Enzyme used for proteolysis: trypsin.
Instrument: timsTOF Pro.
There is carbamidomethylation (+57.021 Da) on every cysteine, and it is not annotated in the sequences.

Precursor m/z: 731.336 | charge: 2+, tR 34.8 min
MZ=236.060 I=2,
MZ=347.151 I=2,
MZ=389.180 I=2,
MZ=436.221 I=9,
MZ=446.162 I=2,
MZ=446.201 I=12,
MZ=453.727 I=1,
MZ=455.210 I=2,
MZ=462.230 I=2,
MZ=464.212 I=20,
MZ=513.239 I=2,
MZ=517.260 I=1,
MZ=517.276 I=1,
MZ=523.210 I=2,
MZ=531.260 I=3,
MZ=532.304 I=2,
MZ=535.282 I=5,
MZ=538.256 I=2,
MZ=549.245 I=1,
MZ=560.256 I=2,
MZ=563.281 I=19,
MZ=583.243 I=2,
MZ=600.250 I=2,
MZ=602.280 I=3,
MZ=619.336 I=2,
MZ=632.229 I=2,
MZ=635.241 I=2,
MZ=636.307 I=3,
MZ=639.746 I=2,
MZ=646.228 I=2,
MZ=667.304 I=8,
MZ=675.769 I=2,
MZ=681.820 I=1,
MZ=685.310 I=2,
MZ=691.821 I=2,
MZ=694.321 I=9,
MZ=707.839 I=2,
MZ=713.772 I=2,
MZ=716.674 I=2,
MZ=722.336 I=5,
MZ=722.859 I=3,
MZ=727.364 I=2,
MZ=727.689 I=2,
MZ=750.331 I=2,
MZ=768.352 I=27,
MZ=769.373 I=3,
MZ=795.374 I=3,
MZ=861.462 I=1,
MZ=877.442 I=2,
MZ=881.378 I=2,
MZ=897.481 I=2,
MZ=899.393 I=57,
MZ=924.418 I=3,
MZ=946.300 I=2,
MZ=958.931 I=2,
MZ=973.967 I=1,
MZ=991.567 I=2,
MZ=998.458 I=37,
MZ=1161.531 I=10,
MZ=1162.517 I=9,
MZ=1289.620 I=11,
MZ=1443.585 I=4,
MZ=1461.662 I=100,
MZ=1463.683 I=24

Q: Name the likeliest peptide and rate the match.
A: GDKYVMTEEFSR
How sure: 99%

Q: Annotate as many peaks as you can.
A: parent at 1461.662 | y(7) at 899.393 | y(8) at 998.458 | y(6) at 768.352 | b(4) at 464.212 | b(5) at 563.281 | b(4)-H2O at 446.201 | y(10) at 1289.620 | y(9) at 1161.531 | b(6) at 694.321 | a(4) at 436.221 | y(5) at 667.304 | parent-H2O++ at 722.336 | b(7) at 795.374 | y(10)-H2O++ at 636.307 | b(8) at 924.418 | y(4) at 538.256 | y(6)-H2O at 750.331 | b(7)-H2O++ at 389.180 | y(7)-H2O at 881.378

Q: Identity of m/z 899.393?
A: The ion y(7) accounts for m/z 899.393: the last 7 residues (MTEEFSR), charge 1+.

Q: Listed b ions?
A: b4, b5, b6, b7 and b8.

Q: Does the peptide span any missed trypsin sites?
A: Number missed: 1, directly after K3.

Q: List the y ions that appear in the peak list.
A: y4, y5, y6, y7, y8, y9 and y10.